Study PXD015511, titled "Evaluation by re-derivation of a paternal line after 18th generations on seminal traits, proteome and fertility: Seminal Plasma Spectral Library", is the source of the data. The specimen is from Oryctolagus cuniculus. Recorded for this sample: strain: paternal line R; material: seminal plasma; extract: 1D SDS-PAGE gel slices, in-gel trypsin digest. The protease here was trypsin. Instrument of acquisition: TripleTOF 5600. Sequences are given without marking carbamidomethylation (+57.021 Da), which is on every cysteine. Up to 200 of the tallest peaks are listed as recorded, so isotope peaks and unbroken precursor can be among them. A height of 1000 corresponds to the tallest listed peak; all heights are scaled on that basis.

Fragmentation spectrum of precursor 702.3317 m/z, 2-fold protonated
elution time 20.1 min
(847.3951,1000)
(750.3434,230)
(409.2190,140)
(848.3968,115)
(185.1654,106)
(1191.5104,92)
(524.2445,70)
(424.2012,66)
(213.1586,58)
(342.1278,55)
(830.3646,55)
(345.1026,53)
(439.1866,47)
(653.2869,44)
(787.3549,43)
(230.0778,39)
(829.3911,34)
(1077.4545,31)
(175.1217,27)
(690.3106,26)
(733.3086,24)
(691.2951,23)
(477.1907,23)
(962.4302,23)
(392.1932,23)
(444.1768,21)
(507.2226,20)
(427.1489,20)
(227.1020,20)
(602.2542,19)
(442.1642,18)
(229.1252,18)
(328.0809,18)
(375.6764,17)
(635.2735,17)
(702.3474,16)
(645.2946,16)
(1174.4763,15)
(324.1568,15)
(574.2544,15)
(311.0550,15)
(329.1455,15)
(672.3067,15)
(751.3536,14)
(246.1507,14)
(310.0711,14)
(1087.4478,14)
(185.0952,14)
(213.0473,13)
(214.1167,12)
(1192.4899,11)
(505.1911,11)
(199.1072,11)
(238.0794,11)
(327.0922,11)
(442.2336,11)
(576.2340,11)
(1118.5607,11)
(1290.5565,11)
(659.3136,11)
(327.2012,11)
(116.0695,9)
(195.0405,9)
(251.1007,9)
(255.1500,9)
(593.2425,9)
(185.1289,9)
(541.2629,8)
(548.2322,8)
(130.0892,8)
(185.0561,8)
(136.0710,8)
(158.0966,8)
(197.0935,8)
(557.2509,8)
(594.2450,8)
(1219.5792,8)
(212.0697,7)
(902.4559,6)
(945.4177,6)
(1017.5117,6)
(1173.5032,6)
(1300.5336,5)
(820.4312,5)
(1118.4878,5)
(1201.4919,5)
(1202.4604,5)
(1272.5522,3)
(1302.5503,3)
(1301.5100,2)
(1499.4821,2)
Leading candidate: IVNDDPPEDYAR, 0.90
Formula: C60H90N16O23
Mass error: +8.8 ppm
Source protein: Lipocalin/cytosolic fatty-acid binding domain-containing protein (LOC103347146, A0A5F9CSS3)
Observed mass: 1402.649 Da
Matched peaks: y1 = 175.12 | a2 = 185.17 | int PE-CO = 199.11 | b2 = 213.16 | int VN = 214.12 | int PE = 227.10 | y2-NH3 = 229.13 | int ND = 230.08 | int PPE = 324.16 | b3 = 327.20 | int VND = 329.15 | int PED = 342.13 | int NDD = 345.10 | y6^2 = 375.68 | y3-NH3 = 392.19 | y3 = 409.22 | y7^2 = 424.20 | b4 = 442.23 | int PEDY = 505.19 | y4-NH3 = 507.22 | y4 = 524.24 | b5 = 557.25 | int PEDYA = 576.23 | y5-H2O = 635.27 | y5 = 653.29 | y6-NH3 = 733.31 | y6 = 750.34 | y6 isotope = 751.35 | y7-H2O = 829.39 | y7-NH3 = 830.36 | y7 = 847.40 | y7 isotope = 848.40 | y8 = 962.43 | y9 = 1077.45 | y10-H2O = 1173.50 | y10-NH3 = 1174.48 | y10 = 1191.51 | y11-H2O = 1272.55 | y11 = 1290.56